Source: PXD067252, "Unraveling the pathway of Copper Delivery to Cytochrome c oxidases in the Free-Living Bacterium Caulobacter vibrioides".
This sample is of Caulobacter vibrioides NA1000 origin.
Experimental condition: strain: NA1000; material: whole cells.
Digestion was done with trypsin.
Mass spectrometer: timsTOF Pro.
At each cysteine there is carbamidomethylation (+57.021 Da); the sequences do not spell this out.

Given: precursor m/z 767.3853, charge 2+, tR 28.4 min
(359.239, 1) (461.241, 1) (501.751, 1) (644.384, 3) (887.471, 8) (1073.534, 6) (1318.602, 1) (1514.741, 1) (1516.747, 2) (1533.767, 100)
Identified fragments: prec (1533.767) | y8 (887.471) | y10 (1073.534) | y5 (644.384) | b4 (461.241) | y3 (359.239) | y9^2 (501.751) | y12-NH3 (1318.602)
Candidates, best first:
#1 VVFDADGADREALR - fairly confident
Chemical formula: C65H104N20O23; Precursor mass error: -1.5 ppm; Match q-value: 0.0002; Protein: Formyltetrahydrofolate deformylase (purU, A0A0H3CE68); Taxon: Caulobacter vibrioides